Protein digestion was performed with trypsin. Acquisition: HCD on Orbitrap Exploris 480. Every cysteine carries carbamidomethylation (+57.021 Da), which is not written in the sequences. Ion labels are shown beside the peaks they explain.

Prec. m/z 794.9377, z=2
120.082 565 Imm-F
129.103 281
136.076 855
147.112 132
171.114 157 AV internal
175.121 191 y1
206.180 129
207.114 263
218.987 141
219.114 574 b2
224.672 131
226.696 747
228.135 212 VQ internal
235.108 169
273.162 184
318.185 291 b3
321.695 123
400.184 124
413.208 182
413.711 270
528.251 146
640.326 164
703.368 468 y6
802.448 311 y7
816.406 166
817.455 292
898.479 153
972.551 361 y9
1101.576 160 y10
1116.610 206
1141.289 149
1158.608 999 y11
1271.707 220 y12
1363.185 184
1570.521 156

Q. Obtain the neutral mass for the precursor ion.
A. First m/z − 1.00728, then × 2: 1587.861 Da.

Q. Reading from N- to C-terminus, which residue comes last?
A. Arginine, symbol R.

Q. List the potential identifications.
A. FAVLGEGLVQTVEAR
Probability correct: 99%